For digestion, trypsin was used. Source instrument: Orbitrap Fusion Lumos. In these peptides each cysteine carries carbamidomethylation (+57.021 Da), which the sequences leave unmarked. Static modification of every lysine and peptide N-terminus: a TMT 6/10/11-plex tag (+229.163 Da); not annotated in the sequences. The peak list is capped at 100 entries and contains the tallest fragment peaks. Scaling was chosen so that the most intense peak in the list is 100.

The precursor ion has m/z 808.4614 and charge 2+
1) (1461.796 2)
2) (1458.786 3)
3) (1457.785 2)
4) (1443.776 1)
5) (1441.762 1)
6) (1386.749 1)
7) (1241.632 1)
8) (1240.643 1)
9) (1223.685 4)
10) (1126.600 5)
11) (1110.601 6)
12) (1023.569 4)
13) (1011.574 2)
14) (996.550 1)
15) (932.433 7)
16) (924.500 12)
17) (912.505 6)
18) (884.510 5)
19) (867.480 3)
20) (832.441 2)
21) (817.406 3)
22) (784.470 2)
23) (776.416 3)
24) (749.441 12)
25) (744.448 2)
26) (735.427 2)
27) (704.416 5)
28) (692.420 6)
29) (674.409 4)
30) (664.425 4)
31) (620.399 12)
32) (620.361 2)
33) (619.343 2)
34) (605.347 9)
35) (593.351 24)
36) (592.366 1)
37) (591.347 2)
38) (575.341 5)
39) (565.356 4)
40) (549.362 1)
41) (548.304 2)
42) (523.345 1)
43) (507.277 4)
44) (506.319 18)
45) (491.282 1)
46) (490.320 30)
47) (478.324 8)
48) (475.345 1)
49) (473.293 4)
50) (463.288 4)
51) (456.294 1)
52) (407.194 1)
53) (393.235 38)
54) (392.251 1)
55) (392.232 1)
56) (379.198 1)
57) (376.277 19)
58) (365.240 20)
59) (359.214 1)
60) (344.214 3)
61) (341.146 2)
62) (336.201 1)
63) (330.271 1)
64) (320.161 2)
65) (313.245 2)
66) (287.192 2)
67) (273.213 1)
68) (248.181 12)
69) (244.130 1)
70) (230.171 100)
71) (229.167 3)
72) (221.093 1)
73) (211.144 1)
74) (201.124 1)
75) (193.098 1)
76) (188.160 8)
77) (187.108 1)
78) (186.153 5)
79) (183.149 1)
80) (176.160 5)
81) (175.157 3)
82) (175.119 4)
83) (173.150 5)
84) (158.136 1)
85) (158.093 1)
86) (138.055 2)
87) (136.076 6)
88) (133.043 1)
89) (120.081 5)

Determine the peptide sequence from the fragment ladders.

The neutral mass of the precursor (m/z 808.4614, 2+) is 1614.908 Da.

y series, reading in from the C-terminus, initial value water plus a proton (19.018):
y1 376.277: +357.259 = K(+229.16)
y2 490.320: +114.043 = N
y3 605.347: +115.027 = D
y4 704.416: +99.069 = V
y5 867.480: +163.064 = Y
y6 924.500: +57.020 = G
y7 1023.569: +99.069 = V
y8 1110.601: +87.032 = S
y9 1223.685: +113.084 = L/I
Step from the last y ion to MH+: 392.23 = Y with the terminal +229.16

Start at 1.007 (a proton) and follow the b series from the N-terminus:
b1 393.235: +392.228 = Y with the terminal +229.16
b2 506.319: +113.084 = L/I
b3 593.351: +87.032 = S
b4 692.420: +99.069 = V
b5 749.441: +57.021 = G
b6 912.505: +163.064 = Y
b7 1011.574: +99.069 = V
b8 1126.600: +115.026 = D
b9 1240.643: +114.043 = N
What remains between the final b ion and the whole peptide (MH+, less water)? 357.26 = K(+229.16)

YISVGYVDNK, calculated mass 1614.902 Da, is the peptide that was matched. The ladders do not distinguish L from I.

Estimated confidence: 99%
Peak identities:
Y immonium	136.076
internal SV	187.108
internal GY-CO	193.098
internal IS	201.124
internal GY	221.093
intact tag	230.171
internal SVG	244.130
internal VGY	320.161
a1	365.240
y1	376.277
b1	393.235
internal SVGY	407.194
y2-NH3	473.293
a2	478.324
y2	490.320
b2	506.319
a3	565.356
b3-H2O	575.341
b3	593.351
y3	605.347
a4	664.425
b4-H2O	674.409
b4	692.420
y4	704.416
b5	749.441
y5	867.480
a6	884.510
b6	912.505
y6	924.500
b7	1011.574
y7	1023.569
y8	1110.601
b8	1126.600
y9	1223.685
b9	1240.643